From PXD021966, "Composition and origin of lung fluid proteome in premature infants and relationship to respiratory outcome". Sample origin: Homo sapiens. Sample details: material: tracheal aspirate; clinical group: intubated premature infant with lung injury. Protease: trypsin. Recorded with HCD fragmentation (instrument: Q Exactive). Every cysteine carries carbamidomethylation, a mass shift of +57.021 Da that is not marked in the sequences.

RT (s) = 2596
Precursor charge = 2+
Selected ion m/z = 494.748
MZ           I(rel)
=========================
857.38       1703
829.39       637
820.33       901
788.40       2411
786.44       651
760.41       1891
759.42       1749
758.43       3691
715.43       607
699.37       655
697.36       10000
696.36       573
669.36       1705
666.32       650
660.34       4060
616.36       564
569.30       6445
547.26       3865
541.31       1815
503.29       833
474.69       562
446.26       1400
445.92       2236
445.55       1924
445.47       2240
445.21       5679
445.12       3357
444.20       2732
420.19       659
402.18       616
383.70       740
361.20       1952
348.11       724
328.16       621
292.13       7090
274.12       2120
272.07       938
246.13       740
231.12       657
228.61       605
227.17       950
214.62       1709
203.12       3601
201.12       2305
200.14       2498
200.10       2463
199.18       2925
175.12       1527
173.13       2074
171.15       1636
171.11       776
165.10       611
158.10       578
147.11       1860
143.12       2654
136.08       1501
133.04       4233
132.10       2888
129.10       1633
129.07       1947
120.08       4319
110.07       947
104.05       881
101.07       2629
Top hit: RDSPIQCI (90%)
Share of listed intensity explained: 33% | Bonds covered: 4 of 7 | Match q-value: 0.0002 | Protein: Lactotransferrin (LTF, P02788) | Location: 58-65 | Organism: Homo sapiens | Measured neutral mass: 987.481 Da | Termini: one end was not made by the enzyme
Fragment ions:
101.07,imm. Q
132.10,y1
133.04,imm. C(cam)
228.61,b4(2+)
274.12,y2-18
292.13,y2
402.18,y3-18
420.19,y3
541.31,a5
569.30,b5
669.36,a6
697.36,b6
829.39,a7
857.38,b7